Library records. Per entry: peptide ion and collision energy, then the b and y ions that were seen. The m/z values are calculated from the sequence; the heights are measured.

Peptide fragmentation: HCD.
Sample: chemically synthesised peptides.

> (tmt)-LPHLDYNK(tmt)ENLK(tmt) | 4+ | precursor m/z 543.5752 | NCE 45
289.187|21% b3++
343.254|100% b1
345.729|1% b4++
376.276|18% y1
403.242|17% b5++
440.307|33% b2
489.360|8% y2
545.355|4% y5++
577.366|23% b3
602.377|4% y6++
603.403|8% y3
683.908|5% y7++
732.445|6% y4
741.422|5% y8++
797.964|2% y9++
805.477|2% b5

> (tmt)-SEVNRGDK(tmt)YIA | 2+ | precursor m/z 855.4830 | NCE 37
317.202|16% b1
446.245|31% b2
494.256|28% b7++
526.309|6% y7++
545.313|14% b3
583.330|5% y8++
632.864|26% y9++
659.356|13% b4
672.885|47% b8++
697.385|4% y10++
723.460|98% y4
754.417|96% b9++
810.959|72% b10++
815.457|16% b5
872.479|7% b6
895.509|22% y6
987.506|100% b7
1051.610|4% y7
1165.653|4% y8
1264.721|5% y9
1393.764|5% y10

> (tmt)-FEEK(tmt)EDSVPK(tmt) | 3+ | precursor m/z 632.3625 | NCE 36
237.168|1% y2++
376.276|9% y1
377.239|8% b1
473.328|100% y2
496.794|6% b4++
506.281|12% b2
561.316|10% b5++
572.397|5% y3
618.829|86% b6++
630.882|10% y7++
635.324|9% b3
659.429|35% y4
662.345|30% b7++
695.403|10% y8++
711.879|22% b8++
759.924|10% y9++
774.456|6% y5
903.498|4% y6
1236.651|7% b6
1323.683|6% b7
1422.752|8% b8

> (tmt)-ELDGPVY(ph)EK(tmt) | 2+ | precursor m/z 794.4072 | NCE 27
359.213|13% b1
376.276|14% y1
472.297|11% b2
505.318|4% y2
558.762|1% y7++
587.324|100% b3
644.345|8% b4
748.348|3% y3
840.466|3% b6
944.469|8% y5
1001.491|69% y6
1116.518|6% y7
1212.539|3% b8
1229.602|7% y8

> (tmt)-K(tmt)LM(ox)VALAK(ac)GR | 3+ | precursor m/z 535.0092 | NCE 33
175.119|44% y1
232.140|13% y2
294.218|79% b1++
350.760|83% b2++
402.246|13% y3
424.277|85% b3++
473.283|40% y4
473.812|54% b4++
509.330|100% b5++
565.872|69% b6++
586.367|74% y5
601.391|56% b7++
657.404|93% y6
686.444|31% b8++
714.954|31% b9++
756.473|57% y7
903.508|7% y8
1016.592|10% y9

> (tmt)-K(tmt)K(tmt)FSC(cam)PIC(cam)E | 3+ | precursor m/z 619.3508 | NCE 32
148.060|12% y1
294.218|3% b1++
308.091|79% y2
472.847|5% b2++
518.228|11% y4
546.381|7% b3++
587.428|1% b1
589.897|18% b4++
669.912|100% b5++
678.259|3% y5
718.439|19% b6++
774.981|64% b7++
854.996|5% b8++

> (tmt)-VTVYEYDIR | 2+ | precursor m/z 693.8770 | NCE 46
175.119|74% y1
288.203|100% y2
329.239|26% b1
403.230|1% y3
430.286|32% b2
529.355|20% b3
566.293|2% y4
692.418|10% b4
821.461|7% b5
858.399|1% y6
1058.515|1% y8

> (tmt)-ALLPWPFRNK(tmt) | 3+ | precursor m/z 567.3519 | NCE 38
301.207|24% b1
323.714|3% y3++
376.276|16% y1
397.248|1% y4++
414.291|46% b2
445.774|10% y5++
490.319|18% y2
527.375|100% b3
538.814|3% y6++
587.340|38% y7++
605.869|8% b8++
624.428|6% b4
643.882|11% y8++
646.420|1% y3
662.890|3% b9++
700.424|12% y9++
793.488|1% y4
810.508|18% b5
890.541|7% y5
1054.629|1% b7
1076.620|1% y6
1173.673|15% y7

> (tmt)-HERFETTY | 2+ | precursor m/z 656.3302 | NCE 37
182.081|91% y1
283.129|74% y2
367.229|71% b1
464.746|94% b5++
496.272|100% b2
515.269|41% b6++
565.793|51% b7++
652.373|22% b3
816.389|51% y6
945.431|91% y7

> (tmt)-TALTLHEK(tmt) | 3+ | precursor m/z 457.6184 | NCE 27
321.692|100% y3++
376.276|53% y1
378.234|11% y4++
402.255|5% b2
428.758|3% y5++
433.768|32% b6++
498.290|22% b7++
505.318|89% y2
515.339|13% b3
616.387|49% b4
642.377|32% y3
729.471|57% b5
755.461|4% y4